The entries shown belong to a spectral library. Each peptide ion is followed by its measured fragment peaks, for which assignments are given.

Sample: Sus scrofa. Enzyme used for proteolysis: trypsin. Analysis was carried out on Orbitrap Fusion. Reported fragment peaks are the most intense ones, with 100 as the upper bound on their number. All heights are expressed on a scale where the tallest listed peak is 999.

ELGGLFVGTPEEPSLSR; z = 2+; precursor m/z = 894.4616
173.461, 34
173.470, 183
175.120, 12 = y1
190.413, 10
197.128, 22
215.140, 37 = a2
219.150, 18
225.124, 21 = b2-18
228.136, 21 = int. LGG
235.146, 43
243.136, 19 = b2
246.911, 10
254.151, 20
262.154, 22 = y2
263.141, 37
288.208, 10
293.114, 13
311.201, 12
313.225, 17
339.169, 91 = b4-18
341.220, 18 = int. LGGL
347.210, 14
357.180, 74 = b4
375.207, 30 = int. GGLF
376.189, 12
392.185, 48
424.259, 73
425.249, 21
442.269, 96 = a5
446.276, 19
452.255, 134 = b5-18
457.734, 16 = y8(2+)
459.224, 13
460.297, 13
470.264, 70 = b5
474.274, 36
477.045, 12
486.239, 22
488.288, 13
504.252, 32
505.261, 11
524.308, 17
542.315, 12
559.325, 182 = y5
569.334, 14
571.327, 12
572.315, 30
575.326, 13
587.359, 20
589.338, 65 = a6
599.325, 112 = b6-18
600.321, 19
603.320, 47
614.336, 20
617.334, 85 = b6
632.341, 12
635.317, 18
670.386, 11
671.377, 17
688.387, 80
698.390, 38 = b7-18
716.402, 65 = b7
755.408, 20 = b8-18
764.389, 29
773.427, 15 = b8
775.411, 19
846.469, 15
856.464, 55 = b9-18
874.472, 26 = b9
876.455, 27
885.447, 15
885.959, 29 = precursor-17(2+)
897.444, 16 = y8-17
914.466, 623 = y8
927.430, 69
1015.513, 161 = y9
1040.504, 22
1054.524, 108 = y10-18
1072.535, 999 = y10
1144.410, 18
1153.590, 48 = y11-18
1155.545, 50
1171.605, 412 = y11
1214.684, 21
1266.572, 27
1283.602, 49
1300.655, 17 = y12-18
1318.672, 377 = y12
1396.688, 27
1431.732, 18
1488.770, 15 = y14
1525.710, 19
1545.788, 34
Conf.: 99%